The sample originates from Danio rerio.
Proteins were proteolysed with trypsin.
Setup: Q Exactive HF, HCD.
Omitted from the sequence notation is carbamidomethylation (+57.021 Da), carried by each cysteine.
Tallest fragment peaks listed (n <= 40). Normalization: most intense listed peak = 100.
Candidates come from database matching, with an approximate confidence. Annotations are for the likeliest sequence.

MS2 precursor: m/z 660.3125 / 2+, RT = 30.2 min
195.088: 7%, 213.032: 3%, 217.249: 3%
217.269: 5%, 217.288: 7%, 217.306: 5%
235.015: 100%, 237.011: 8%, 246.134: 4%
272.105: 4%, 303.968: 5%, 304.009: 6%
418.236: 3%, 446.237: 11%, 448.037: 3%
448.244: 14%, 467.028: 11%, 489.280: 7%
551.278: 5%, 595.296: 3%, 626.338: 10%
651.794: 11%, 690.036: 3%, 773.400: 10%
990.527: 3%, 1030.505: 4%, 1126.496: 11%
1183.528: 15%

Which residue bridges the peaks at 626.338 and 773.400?
The step is 147.062; phenylalanine (F) has residue mass 147.068 and matches it.

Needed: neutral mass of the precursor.
It comes to 1318.610 Da, via (m/z − 1.00728) × 2.

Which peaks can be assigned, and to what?
m/z 418.236: y4
m/z 489.280: y5 +A
m/z 626.338: y6 +H
m/z 773.400: y7 +F
m/z 1030.505: y9 +EQ
m/z 551.278: y10(2+) +A
m/z 272.105: b3-18
m/z 651.794: precursor-17(2+)

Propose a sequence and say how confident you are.
MSAEQFHAAATR (0.99)

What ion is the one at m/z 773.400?
The ion observed at m/z 773.400 is y7. It represents the last 7 residues (FHAAATR), charge 1+.

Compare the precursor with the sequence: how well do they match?
We calculate m/z 660.3117, so the error is +1.2 ppm.